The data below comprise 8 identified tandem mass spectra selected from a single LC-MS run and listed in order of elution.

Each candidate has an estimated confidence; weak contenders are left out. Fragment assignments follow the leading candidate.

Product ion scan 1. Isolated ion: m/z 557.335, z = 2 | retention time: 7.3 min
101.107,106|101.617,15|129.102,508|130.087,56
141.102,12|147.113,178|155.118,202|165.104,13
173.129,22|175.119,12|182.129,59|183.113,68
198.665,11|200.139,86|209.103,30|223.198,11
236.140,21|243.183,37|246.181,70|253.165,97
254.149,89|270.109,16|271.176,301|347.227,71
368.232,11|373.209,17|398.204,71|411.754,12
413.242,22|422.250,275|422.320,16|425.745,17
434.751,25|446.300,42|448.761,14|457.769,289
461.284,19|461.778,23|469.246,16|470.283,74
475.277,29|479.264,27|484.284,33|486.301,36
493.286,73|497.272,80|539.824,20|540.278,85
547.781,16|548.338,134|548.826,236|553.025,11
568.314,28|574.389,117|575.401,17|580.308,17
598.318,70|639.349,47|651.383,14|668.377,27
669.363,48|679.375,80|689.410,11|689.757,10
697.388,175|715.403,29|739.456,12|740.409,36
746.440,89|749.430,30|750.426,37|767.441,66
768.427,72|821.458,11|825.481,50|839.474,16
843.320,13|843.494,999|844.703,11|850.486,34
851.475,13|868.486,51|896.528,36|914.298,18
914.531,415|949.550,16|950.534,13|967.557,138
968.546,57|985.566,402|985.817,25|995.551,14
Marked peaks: 147.113 y1, 246.181 y2, 347.227 y3, 446.300 y4, 574.389 y5, 746.440 y7, 843.494 y8, 422.250 y8++, 914.531 y9, 457.769 y9++, 985.566 y10, 493.286 y10++, 200.139 b2, 271.176 b3, 368.232 b4, 540.278 b6, 668.377 b7, 767.441 b8, 868.486 b9, 434.751 b9++, 967.557 b10, 484.284 b10++, 129.102 y1-H2O, 130.087 y1-NH3, 825.481 y8-H2O, 413.242 y8-H2O++, 896.528 y9-H2O, 448.761 y9-H2O++, 968.546 y10-NH3, 182.129 b2-H2O, 183.113 b2-NH3, 253.165 b3-H2O, 254.149 b3-NH3, 749.430 b8-H2O, 850.486 b9-H2O, 425.745 b9-H2O++, 949.550 b10-H2O, 950.534 b10-NH3, 475.277 b10-H2O++, 101.107 a1, 243.183 a3, 548.826 prec-NH3++, 270.109 int(PGD), 398.204 int(PGDK), 497.272 int(PGDKV), 598.318 int(PGDKVT)
Rank 1: KAAPGDKVTVK (secure)

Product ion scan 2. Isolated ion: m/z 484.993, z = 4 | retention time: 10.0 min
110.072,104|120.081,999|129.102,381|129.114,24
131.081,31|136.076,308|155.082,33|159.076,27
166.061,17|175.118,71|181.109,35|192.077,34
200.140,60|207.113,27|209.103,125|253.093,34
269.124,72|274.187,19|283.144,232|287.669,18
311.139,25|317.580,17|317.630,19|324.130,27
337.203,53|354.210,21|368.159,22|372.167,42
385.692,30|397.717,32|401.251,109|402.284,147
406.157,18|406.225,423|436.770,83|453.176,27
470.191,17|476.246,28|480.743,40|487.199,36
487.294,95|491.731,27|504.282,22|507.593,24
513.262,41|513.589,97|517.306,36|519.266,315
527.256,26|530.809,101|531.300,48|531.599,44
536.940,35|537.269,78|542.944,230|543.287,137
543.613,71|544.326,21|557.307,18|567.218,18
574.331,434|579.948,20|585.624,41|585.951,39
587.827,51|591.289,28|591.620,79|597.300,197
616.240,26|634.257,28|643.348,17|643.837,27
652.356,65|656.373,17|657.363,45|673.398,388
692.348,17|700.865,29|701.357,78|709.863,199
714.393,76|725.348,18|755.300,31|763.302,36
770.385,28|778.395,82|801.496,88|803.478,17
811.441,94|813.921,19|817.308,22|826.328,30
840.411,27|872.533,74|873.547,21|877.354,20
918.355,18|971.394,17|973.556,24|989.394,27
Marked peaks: 175.118 y1, 274.187 y2, 402.284 y3, 517.306 y4, 574.331 y5, 287.669 y5++, 673.398 y6, 337.203 y6++, 801.496 y7, 401.251 y7++, 872.533 y8, 436.770 y8++, 487.294 y9++, 530.809 y10++, 354.210 y10+++, 587.827 y11++, 652.356 y12++, 709.863 y13++, 778.395 y14++, 519.266 y14+++, 813.921 y15++, 542.944 y15+++, 597.300 y16+++, 311.139 b2, 634.257 b5, 317.630 b5++, 763.302 b6, 877.354 b7, 557.307 y5-NH3, 656.373 y6-NH3, 643.348 y12-H2O++, 643.837 y12-NH3++, 700.865 y13-H2O++, 701.357 y13-NH3++, 283.144 a2, 480.743 prec-NH3++++, 181.109 int(AH-CO), 200.140 int(AK), 209.103 int(AH), 253.093 int(HD), 324.130 int(AHD), 372.167 int(YAH), 453.176 int(AHDE), 110.072 imm H, 120.081 imm F, 129.114 imm R, 136.076 imm Y
Rank 1: FYAHDENSTAKVGDKVR (secure)

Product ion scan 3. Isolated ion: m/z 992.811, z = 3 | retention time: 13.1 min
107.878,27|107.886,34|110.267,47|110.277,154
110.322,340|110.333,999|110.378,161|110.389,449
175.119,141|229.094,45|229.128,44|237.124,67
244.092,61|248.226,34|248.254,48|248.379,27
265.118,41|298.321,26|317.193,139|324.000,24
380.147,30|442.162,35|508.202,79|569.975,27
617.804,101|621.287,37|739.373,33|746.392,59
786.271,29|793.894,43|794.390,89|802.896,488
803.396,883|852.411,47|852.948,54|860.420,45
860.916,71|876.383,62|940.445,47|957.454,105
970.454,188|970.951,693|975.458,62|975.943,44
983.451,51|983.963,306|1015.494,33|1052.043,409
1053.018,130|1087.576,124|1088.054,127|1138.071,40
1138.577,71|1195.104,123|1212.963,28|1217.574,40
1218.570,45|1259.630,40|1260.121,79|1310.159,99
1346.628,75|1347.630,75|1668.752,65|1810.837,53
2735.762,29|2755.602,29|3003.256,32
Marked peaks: 175.119 y1, 746.392 y15++, 852.948 y18++, 1052.043 y22++, 1087.576 y23++, 1138.071 y24++, 1195.104 y25++, 1259.630 y26++, 1310.159 y27++, 229.094 b2, 442.162 b4-NH3, 1138.577 y24++ isotope, 1260.121 y26++ isotope
Rank 1: NNETENTAPATEAAAPAQAQQPATGGRGPR (probable)

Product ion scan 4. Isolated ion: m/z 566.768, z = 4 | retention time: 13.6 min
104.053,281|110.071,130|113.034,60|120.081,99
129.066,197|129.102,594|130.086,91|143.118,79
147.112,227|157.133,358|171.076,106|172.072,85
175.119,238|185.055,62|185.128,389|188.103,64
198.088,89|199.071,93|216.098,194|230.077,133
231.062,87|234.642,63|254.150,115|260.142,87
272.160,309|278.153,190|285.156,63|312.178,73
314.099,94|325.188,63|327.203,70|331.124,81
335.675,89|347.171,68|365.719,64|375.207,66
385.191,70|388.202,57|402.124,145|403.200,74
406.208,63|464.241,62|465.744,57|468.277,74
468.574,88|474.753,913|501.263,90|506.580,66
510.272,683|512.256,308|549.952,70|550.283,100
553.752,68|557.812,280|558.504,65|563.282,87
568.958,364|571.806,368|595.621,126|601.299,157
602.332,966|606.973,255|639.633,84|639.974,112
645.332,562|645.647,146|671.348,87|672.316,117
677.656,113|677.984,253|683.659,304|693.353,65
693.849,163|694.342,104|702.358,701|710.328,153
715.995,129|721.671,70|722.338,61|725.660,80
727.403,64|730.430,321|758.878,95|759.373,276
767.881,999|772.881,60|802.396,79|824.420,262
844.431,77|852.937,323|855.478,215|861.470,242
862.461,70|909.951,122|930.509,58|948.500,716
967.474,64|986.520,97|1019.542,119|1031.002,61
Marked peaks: 175.119 y1, 312.178 y2, 468.277 y3, 234.642 y3++, 335.675 y5++, 464.241 y7++, 571.806 y9++, 645.332 y10++, 702.358 y11++, 468.574 y11+++, 767.881 y12++, 512.256 y12+++, 824.420 y13++, 549.952 y13+++, 852.937 y14++, 568.958 y14+++, 909.951 y15++, 606.973 y15+++, 967.474 y16++, 683.659 y17+++, 721.671 y18+++, 216.098 b2, 331.124 b3, 563.282 y9-NH3++, 693.353 y11-H2O++, 693.849 y11-NH3++, 758.878 y12-H2O++, 759.373 y12-NH3++, 844.431 y14-NH3++, 198.088 b2-H2O, 199.071 b2-NH3, 314.099 b3-NH3, 188.103 a2, 285.156 int(NGL), 402.124 int(DDNG), 104.053 imm M, 110.071 imm H, 120.081 imm F, 550.283 y13+++ isotope
Rank 1: TNDDNGLMNFSKKESDRHR (secure)
Likely co-fragmented peptide: LASMKPVQMK (2+), giving 147.112 y1, 185.128 b2, 272.160 b3, 278.153 y2, 403.200 b4, 602.332 y5, 730.430 y6, 855.478 b8, 861.470 y7, 948.500 y8, 986.520 b9, 1019.542 y9

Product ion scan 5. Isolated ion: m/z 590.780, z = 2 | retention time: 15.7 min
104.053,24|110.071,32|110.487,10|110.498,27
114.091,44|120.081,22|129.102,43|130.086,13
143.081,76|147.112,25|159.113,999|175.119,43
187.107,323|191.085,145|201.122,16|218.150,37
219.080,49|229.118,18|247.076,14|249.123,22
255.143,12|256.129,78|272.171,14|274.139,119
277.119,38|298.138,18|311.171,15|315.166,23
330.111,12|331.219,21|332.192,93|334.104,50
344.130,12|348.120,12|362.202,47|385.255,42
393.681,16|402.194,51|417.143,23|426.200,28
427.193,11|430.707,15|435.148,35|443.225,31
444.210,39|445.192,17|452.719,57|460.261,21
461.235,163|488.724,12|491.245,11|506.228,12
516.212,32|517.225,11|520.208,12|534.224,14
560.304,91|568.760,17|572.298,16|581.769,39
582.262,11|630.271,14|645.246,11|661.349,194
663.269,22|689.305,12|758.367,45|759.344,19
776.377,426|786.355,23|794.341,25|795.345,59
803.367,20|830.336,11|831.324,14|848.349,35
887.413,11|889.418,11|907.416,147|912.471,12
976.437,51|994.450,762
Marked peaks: 147.112 y1, 218.150 y2, 332.192 y3, 461.235 y4, 560.304 y5, 661.349 y6, 776.377 y7, 907.416 y8, 994.450 y9, 187.107 b2, 274.139 b3, 520.208 b5, 129.102 y1-H2O, 130.086 y1-NH3, 201.122 y2-NH3, 315.166 y3-NH3, 443.225 y4-H2O, 444.210 y4-NH3, 758.367 y7-H2O, 759.344 y7-NH3, 976.437 y9-H2O, 488.724 y9-H2O++, 256.129 b3-H2O, 159.113 a2, 581.769 prec-H2O++, 582.262 prec-NH3++, 191.085 int(SM-CO), 219.080 int(SM), 229.118 int(VE), 247.076 int(MD), 330.111 int(MDT-H2O), 334.104 int(SMD), 348.120 int(MDT), 445.192 int(DTVE), 104.053 imm M
Rank 1: SVSMDTVENAK (secure)

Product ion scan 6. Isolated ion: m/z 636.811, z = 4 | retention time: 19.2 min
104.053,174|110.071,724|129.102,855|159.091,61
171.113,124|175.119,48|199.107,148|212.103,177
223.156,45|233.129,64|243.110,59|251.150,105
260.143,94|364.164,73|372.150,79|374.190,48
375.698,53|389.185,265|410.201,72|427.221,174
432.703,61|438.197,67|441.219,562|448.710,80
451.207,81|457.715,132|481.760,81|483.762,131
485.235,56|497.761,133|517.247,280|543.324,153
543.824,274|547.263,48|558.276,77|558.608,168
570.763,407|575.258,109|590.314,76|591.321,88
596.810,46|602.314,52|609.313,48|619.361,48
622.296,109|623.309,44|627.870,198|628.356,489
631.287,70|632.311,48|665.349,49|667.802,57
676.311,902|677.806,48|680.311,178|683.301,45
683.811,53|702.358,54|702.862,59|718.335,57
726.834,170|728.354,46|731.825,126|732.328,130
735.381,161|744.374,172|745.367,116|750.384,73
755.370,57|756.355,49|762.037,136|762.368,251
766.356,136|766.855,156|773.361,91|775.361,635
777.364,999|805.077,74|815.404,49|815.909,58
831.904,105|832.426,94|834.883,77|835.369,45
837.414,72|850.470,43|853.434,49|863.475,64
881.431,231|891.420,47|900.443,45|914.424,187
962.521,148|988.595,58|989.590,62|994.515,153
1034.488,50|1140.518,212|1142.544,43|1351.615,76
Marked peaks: 175.119 y1, 517.247 y6, 680.311 y7, 777.364 y8, 389.185 y8++, 914.424 y9, 457.715 y9++, 1140.518 y11, 570.763 y11++, 1351.615 y13, 676.311 y13++, 451.207 y13+++, 726.834 y14++, 775.361 y15++, 831.904 y16++, 1142.544 y21++, 762.037 y21+++, 260.143 b2, 374.190 b3, 631.287 b5, 744.374 b6, 881.431 b7, 441.219 b7++, 994.515 b8, 497.761 b8++, 596.810 b10++, 702.358 b12++, 815.404 b14++, 667.802 y13-NH3++, 766.356 y15-H2O++, 766.855 y15-NH3++, 891.420 y17-H2O++, 243.110 b4-NH3++, 432.703 b7-NH3++, 853.434 a7, 632.311 prec-NH3++++, 171.113 int(PT-CO), 199.107 int(PT), 212.103 int(PN), 223.156 int(IH-CO), 251.150 int(IH), 364.164 int(PEH), 372.150 int(NQE), 410.201 int(PTPN), 438.197 int(PNPE), 485.235 int(NQEI), 575.258 int(PNPEH), 104.053 imm M, 110.071 imm H, 702.862 b12++ isotope, 762.368 y21+++ isotope, 815.909 b14++ isotope
Rank 1: MKNQEIHLPTPNPEHPYGGGNGR via the M+1 peak (probable)

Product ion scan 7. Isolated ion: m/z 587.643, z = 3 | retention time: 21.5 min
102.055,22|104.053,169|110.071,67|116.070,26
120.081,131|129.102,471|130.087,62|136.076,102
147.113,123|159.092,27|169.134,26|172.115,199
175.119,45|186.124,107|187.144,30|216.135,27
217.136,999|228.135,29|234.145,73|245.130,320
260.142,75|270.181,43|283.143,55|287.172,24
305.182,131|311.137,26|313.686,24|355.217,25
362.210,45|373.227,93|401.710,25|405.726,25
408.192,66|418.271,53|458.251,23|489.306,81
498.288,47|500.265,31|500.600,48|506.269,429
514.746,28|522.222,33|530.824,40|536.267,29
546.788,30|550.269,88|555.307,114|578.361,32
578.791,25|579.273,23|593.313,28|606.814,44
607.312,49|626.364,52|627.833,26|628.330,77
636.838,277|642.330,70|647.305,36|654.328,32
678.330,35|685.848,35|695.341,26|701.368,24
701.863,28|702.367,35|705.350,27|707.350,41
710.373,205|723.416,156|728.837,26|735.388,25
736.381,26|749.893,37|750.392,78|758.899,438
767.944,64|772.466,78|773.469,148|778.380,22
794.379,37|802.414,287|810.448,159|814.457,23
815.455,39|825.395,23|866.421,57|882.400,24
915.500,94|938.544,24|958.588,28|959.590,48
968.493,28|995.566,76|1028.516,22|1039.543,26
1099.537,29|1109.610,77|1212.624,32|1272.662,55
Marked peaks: 147.113 y1, 234.145 y2, 305.182 y3, 418.271 y4, 489.306 y5, 626.364 y6, 313.686 y6++, 723.416 y7, 362.210 y7++, 810.448 y8, 405.726 y8++, 938.544 y9, 995.566 y10, 498.288 y10++, 1109.610 y11, 555.307 y11++, 1272.662 y12, 636.838 y12++, 710.373 y13++, 758.899 y14++, 506.269 y14+++, 245.130 b2, 129.102 y1-H2O, 130.087 y1-NH3, 216.135 y2-H2O, 287.172 y3-H2O, 546.788 y11-NH3++, 627.833 y12-H2O++, 628.330 y12-NH3++, 701.368 y13-H2O++, 701.863 y13-NH3++, 749.893 y14-H2O++, 750.392 y14-NH3++, 217.136 a2, 186.124 int(GK), 283.143 int(FY-CO), 311.137 int(FY), 408.192 int(PFY), 707.350 int(PFYNGK), 104.053 imm M, 110.071 imm H, 120.081 imm F, 136.076 imm Y, 702.367 y13-NH3++ isotope
Rank 1: MLPFYNGKSPHAIASK (secure)

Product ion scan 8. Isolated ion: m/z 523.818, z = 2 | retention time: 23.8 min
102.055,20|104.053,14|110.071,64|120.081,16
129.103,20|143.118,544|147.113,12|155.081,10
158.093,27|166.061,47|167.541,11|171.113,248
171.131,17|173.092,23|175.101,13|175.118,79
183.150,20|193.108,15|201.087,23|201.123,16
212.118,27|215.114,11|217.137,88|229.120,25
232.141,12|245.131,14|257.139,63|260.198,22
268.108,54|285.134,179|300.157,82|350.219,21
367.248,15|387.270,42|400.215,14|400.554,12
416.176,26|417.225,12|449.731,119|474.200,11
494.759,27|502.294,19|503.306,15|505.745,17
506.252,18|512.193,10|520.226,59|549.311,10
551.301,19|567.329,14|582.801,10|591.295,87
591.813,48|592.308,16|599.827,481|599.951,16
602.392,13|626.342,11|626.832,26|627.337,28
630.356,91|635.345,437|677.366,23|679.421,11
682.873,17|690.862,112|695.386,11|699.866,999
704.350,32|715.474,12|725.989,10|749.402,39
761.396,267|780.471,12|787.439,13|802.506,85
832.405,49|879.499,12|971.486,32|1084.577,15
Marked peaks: 147.113 y1, 260.198 y2, 602.392 y5, 715.474 y6, 802.506 y7, 245.131 b2, 787.439 b7, 129.103 y1-H2O, 217.137 a2, 104.053 imm M
Rank 1: MISIVKDLK (probable)
Likely co-fragmented peptide: FHMQDVLR (2+), giving 175.118 y1, 285.134 b2, 387.270 y3, 416.176 b3, 630.356 y5, 761.396 y6

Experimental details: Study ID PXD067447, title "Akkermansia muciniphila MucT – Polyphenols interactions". The sample under study is from Akkermansia muciniphila ATCC BAA-835. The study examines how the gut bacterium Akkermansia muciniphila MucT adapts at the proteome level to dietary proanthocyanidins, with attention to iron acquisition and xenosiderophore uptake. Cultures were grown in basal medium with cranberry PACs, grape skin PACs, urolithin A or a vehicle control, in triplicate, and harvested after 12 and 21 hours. The proteins had been digested by trypsin. Mass spectrometer Orbitrap Exploris 480, fragmentation HCD.